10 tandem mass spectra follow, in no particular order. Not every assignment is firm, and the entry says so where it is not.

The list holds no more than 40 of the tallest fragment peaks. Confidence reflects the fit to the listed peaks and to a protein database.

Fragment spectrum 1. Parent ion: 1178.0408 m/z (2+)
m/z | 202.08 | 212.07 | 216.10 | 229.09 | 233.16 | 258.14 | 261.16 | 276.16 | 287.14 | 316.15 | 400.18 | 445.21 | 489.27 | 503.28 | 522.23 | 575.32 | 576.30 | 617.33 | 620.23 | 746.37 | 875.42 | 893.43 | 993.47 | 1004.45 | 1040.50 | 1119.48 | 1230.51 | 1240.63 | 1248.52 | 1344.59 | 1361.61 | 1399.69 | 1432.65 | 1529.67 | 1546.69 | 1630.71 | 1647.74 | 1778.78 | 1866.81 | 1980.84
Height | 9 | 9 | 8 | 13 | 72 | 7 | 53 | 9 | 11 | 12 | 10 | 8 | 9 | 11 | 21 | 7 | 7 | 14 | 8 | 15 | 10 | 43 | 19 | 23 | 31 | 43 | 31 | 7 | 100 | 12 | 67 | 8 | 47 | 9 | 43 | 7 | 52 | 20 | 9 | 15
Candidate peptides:
1) FIIDSMTNAIEDEEENNLEK isolated at M+1, very strong, 99%
Elemental formula: C99H156N24O40S
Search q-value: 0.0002
Peak identities:
m/z 216.10: int TN
m/z 229.09: int NN
m/z 233.16: a2+
m/z 258.14: y2-H2O+
m/z 261.16: b2+
m/z 276.16: y2+
m/z 287.14: int TNA
m/z 316.15: int IDS
m/z 489.27: b4+
m/z 503.28: y4+
m/z 576.30: b5+
m/z 617.33: y5+
m/z 746.37: y6+
m/z 875.42: y7+
m/z 993.47: b9+
m/z 1004.45: y8+
m/z 1119.48: y9+
m/z 1230.51: y10-H2O+
m/z 1248.52: y10+
m/z 1344.59: y11-NH3+
m/z 1361.61: y11+
m/z 1432.65: y12+
m/z 1529.67: y13-NH3+
m/z 1546.69: y13+
m/z 1630.71: y14-NH3+
m/z 1647.74: y14+
m/z 1778.78: y15+
m/z 1980.84: y17+

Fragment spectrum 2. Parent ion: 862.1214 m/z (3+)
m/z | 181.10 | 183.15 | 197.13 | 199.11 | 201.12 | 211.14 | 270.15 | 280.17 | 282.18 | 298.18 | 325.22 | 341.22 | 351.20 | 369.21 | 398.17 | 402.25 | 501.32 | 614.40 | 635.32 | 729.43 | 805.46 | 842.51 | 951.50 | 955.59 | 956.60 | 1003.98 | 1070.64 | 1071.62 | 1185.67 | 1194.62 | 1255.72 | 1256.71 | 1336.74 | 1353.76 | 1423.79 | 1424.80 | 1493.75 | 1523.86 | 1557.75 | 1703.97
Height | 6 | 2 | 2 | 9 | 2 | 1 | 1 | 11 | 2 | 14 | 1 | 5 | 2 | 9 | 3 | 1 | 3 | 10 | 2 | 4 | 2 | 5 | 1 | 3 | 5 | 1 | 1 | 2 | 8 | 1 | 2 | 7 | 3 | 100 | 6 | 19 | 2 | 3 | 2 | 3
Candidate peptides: unidentified

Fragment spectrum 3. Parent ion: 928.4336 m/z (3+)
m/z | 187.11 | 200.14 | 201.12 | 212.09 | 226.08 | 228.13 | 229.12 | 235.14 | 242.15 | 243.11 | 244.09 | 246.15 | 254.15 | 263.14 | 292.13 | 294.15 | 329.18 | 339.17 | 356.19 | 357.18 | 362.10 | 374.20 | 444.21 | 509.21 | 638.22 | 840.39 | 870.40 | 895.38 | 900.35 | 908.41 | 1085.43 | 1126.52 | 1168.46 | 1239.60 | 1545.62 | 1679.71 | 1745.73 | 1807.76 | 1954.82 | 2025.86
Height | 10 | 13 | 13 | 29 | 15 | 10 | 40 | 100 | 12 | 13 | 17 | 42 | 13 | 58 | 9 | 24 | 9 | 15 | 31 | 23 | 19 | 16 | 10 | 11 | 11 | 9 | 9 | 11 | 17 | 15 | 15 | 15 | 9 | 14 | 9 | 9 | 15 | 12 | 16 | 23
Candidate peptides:
1) YVMDDFEGQTSDKYQFALASLQNL, strong, 90%
Elemental formula: C124H183N29O42S
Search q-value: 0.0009
Peak identities:
m/z 201.12: int SL
m/z 228.13: y2-H2O+
m/z 229.12: y2-NH3+
m/z 235.14: a2+
m/z 242.15: int LQ
m/z 243.11: int QN
m/z 246.15: y2+
m/z 263.14: b2+
m/z 292.13: int YQ
m/z 329.18: int SLQ
m/z 356.19: y3-H2O+
m/z 357.18: y3-NH3+
m/z 362.10: int MDD
m/z 374.20: y3+
m/z 509.21: b4+
m/z 895.38: b15-H2O++
m/z 900.35: b7+
m/z 1085.43: b9+
m/z 1168.46: b10-H2O+
m/z 1807.76: b15+
m/z 1954.82: b16+
m/z 2025.86: b17+

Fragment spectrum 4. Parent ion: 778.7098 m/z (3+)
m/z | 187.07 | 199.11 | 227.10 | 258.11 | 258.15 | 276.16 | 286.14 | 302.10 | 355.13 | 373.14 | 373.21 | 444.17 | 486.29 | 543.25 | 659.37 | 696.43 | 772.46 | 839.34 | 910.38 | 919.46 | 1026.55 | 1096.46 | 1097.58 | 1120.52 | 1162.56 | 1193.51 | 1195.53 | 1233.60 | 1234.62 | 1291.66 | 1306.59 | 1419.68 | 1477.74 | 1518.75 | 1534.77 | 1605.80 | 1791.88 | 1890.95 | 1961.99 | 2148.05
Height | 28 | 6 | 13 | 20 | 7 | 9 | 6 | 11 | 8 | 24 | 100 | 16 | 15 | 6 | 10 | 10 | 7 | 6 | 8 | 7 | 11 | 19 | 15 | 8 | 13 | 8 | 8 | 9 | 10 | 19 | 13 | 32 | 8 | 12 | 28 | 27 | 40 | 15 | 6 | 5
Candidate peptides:
1) ADADAVWAGWGHASENPLLPEK, moderate, 75%
Peak identities:
m/z 187.07: b2+
m/z 199.11: int PE-CO
m/z 227.10: int PE
m/z 258.11: b3+
m/z 258.15: y2-H2O+
m/z 276.16: y2+
m/z 286.14: int DAV
m/z 302.10: int DAD
m/z 355.13: b4-H2O+
m/z 373.14: b4+
m/z 373.21: y3+
m/z 444.17: b5+
m/z 486.29: y4+
m/z 543.25: b6+
m/z 696.43: y6+
m/z 1026.55: y9+
m/z 1097.58: y10+
m/z 1291.66: y12+
m/z 1477.74: y13+
m/z 1534.77: y14+
m/z 1605.80: y15+
m/z 1791.88: y16+
m/z 1890.95: y17+
m/z 1961.99: y18+
m/z 2148.05: y20+

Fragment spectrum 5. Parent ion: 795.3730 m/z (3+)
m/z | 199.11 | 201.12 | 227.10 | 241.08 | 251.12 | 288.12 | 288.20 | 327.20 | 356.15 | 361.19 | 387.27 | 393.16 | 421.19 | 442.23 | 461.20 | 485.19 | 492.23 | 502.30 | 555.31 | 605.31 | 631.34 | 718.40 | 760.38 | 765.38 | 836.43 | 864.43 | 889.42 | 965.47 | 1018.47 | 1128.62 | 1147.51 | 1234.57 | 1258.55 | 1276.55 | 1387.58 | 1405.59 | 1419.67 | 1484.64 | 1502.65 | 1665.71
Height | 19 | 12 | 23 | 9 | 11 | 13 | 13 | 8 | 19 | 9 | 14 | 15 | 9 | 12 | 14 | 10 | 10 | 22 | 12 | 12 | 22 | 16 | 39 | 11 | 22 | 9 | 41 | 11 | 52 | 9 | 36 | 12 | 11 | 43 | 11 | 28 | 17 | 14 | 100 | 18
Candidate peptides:
1) MFNVLLYPEEEEEEEDVIR isolated at M+1, very strong, 99%
Elemental formula: C105H159N23O38S
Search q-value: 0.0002
Peak identities:
m/z 199.11: int PE-CO
m/z 227.10: int PE
m/z 251.12: a2+
m/z 288.20: y2+
m/z 327.20: int NVL
m/z 356.15: int PEE
m/z 361.19: int FNV
m/z 387.27: y3+
m/z 393.16: b3+
m/z 485.19: int PEEE
m/z 492.23: b4+
m/z 502.30: y4+
m/z 605.31: b5+
m/z 631.34: y5+
m/z 718.40: b6+
m/z 760.38: y6+
m/z 864.43: b7-NH3+
m/z 889.42: y7+
m/z 1018.47: y8+
m/z 1147.51: y9+
m/z 1258.55: y10-H2O+
m/z 1276.55: y10+
m/z 1387.58: y11-H2O+
m/z 1405.59: y11+
m/z 1484.64: y12-H2O+
m/z 1502.65: y12+
m/z 1665.71: y13+

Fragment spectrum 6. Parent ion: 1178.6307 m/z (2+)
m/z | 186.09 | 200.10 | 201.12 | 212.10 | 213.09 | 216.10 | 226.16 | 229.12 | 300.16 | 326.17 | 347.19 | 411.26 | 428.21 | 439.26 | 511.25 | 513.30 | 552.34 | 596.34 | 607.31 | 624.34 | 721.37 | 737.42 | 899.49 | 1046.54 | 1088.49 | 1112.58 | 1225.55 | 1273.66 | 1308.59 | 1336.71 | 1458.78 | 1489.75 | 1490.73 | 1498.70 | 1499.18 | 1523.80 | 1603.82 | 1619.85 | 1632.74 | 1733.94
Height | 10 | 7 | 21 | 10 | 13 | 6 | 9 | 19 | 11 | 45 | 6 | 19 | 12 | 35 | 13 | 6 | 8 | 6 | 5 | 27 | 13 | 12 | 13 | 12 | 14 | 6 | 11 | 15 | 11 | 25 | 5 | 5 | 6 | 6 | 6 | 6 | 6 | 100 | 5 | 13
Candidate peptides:
1) GQPDLIIPWPKPDPIDVQTNL, strong, 90%
Elemental formula: C109H170N26O32
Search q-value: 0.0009
Peak identities:
m/z 186.09: b2+
m/z 229.12: y2-NH3+
m/z 326.17: int PDL
m/z 347.19: y3+
m/z 439.26: int PDLI
m/z 511.25: b5+
m/z 552.34: int PDLII
m/z 607.31: b6-NH3+
m/z 624.34: b6+
m/z 721.37: int PWPKPD
m/z 737.42: b7+
m/z 899.49: y8+
m/z 1336.71: y12+
m/z 1619.85: y14+

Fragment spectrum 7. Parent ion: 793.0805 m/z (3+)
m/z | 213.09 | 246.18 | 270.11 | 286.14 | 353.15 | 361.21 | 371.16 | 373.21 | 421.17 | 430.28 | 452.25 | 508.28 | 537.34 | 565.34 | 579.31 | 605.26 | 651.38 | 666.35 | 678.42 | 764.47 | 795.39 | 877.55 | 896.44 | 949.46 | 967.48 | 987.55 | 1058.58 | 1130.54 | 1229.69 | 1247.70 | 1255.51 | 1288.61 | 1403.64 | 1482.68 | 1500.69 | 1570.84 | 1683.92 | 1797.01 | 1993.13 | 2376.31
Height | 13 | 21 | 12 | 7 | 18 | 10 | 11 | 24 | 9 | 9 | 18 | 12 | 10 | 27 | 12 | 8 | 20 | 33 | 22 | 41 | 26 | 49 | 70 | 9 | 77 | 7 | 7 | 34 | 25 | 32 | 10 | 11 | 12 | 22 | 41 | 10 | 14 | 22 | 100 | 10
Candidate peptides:
1) AKPTGPVILPDGTYATESAFDVK, very strong, 99%
Elemental formula: C108H169N25O35
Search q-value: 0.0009
Peak identities:
m/z 213.09: int PD
m/z 246.18: y2+
m/z 270.11: int PDG
m/z 361.21: y3+
m/z 371.16: int PDGT
m/z 421.17: int SAFD
m/z 430.28: b9-H2O++
m/z 452.25: int PTGPV
m/z 508.28: y4+
m/z 565.34: int PTGPVI
m/z 579.31: y5+
m/z 605.26: int PDGTYA
m/z 651.38: b7+
m/z 666.35: y6+
m/z 764.47: b8+
m/z 795.39: y7+
m/z 877.55: b9+
m/z 896.44: y8+
m/z 949.46: y9-H2O+
m/z 967.48: y9+
m/z 1130.54: y10+
m/z 1229.69: b13-H2O+
m/z 1247.70: b13+
m/z 1288.61: y12+
m/z 1403.64: y13+
m/z 1482.68: y14-H2O+
m/z 1500.69: y14+

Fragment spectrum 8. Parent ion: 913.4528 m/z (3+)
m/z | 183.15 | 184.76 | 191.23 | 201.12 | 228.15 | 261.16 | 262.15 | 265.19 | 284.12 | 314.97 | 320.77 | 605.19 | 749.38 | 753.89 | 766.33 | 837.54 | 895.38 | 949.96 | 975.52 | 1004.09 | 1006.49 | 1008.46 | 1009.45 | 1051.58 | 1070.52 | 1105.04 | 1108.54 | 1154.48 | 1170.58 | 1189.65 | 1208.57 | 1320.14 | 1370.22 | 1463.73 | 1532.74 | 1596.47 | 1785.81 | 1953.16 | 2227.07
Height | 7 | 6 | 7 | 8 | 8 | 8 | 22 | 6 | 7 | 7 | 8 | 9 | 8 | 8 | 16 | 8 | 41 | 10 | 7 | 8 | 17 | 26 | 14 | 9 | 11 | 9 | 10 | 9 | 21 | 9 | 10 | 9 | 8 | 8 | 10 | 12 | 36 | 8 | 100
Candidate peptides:
1) VGGNALSQLLPSLEESLIETSNSDSR with a sodium ion in place of a proton (+21.982 Da) (unlocalised), weak, 40%
Peak identities:
m/z 201.12: int LS
m/z 262.15: y2+
m/z 766.33: y7+
m/z 895.38: y8+
m/z 949.96: y17++
m/z 1006.49: y18++
m/z 1008.46: y9+
m/z 1070.52: y19++
m/z 1105.04: y20-H2O++
m/z 1170.58: y21++
m/z 1208.57: y11+
m/z 1320.14: y25++
m/z 1785.81: y16+
m/z 2227.07: y20+

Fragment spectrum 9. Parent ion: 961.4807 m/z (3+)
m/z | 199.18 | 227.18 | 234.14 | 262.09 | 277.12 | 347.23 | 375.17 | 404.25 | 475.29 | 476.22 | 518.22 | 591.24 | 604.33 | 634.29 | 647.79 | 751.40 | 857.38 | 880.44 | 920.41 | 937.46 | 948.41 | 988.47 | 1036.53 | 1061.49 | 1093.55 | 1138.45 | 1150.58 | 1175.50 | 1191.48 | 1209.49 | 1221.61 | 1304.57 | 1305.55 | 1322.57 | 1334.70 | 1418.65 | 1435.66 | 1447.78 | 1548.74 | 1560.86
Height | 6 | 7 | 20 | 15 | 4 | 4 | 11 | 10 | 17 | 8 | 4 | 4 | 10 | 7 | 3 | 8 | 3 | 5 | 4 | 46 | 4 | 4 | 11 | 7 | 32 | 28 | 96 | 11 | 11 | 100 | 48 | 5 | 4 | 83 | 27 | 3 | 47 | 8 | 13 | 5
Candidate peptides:
1) NM(ox)ITGTSQADCAILIIAGGVGEFEAGISK, very strong, 99%
Elemental formula: C123H204N32O43S2
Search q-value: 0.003
Peak identities:
m/z 199.18: int IL-CO
m/z 227.18: int IL
m/z 234.14: y2+
m/z 262.09: b2+
m/z 277.12: int EF
m/z 347.23: y3+
m/z 375.17: b3+
m/z 404.25: y4+
m/z 475.29: y5+
m/z 476.22: b4+
m/z 604.33: y6+
m/z 634.29: b6+
m/z 751.40: y7+
m/z 880.44: y8+
m/z 920.41: b9+
m/z 937.46: y9+
m/z 1036.53: y10+
m/z 1093.55: y11+
m/z 1138.45: b11+
m/z 1150.58: y12+
m/z 1191.48: b12-H2O+
m/z 1209.49: b12+
m/z 1221.61: y13+
m/z 1304.57: b13-H2O+
m/z 1305.55: b13-NH3+
m/z 1322.57: b13+
m/z 1334.70: y14+
m/z 1435.66: b14+
m/z 1447.78: y15+
m/z 1548.74: b15+
m/z 1560.86: y16+

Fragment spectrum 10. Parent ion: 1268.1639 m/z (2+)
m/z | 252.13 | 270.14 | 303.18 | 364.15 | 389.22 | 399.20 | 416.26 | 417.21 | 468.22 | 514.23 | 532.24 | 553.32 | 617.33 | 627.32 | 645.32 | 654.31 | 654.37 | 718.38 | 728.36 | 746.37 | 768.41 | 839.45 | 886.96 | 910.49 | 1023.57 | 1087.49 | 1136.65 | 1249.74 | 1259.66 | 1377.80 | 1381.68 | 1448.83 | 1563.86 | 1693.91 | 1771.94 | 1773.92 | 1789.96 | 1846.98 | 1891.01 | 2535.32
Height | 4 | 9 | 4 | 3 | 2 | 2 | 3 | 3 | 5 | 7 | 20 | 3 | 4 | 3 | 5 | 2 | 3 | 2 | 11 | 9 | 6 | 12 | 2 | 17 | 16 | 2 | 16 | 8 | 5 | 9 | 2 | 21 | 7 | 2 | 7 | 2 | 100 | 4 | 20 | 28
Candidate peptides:
1) PATFDLTPEDAQLLLAANTHLGAR, very strong, 99%
Elemental formula: C112H179N31O36
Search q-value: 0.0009
Peak identities:
m/z 252.13: b3-H2O+
m/z 270.14: b3+
m/z 303.18: y3+
m/z 364.15: int TFD
m/z 389.22: a4+
m/z 399.20: b4-H2O+
m/z 416.26: y4+
m/z 417.21: b4+
m/z 514.23: b5-H2O+
m/z 532.24: b5+
m/z 553.32: y5+
m/z 617.33: a6+
m/z 627.32: b6-H2O+
m/z 645.32: b6+
m/z 654.31: int PEDAQL
m/z 654.37: y6+
m/z 718.38: a7+
m/z 728.36: b7-H2O+
m/z 746.37: b7+
m/z 768.41: y7+
m/z 839.45: y8+
m/z 886.96: y17-NH3++
m/z 910.49: y9+
m/z 1023.57: y10+
m/z 1087.49: b10+
m/z 1136.65: y11+
m/z 1249.74: y12+
m/z 1377.80: y13+
m/z 1448.83: y14+
m/z 1563.86: y15+
m/z 1771.94: y17-H2O+
m/z 1789.96: y17+
m/z 1891.01: y18+
m/z 2535.32: precursor+

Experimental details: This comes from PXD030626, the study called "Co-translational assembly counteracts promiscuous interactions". This one is from Saccharomyces cerevisiae. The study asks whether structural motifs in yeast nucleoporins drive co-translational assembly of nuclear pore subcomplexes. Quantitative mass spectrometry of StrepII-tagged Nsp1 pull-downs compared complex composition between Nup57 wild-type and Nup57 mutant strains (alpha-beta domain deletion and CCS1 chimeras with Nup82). Cleaved with trypsin. Instrument: Orbitrap Fusion Lumos. Processing: isotope clusters collapsed and converted to charge 1; other peaks left as measured.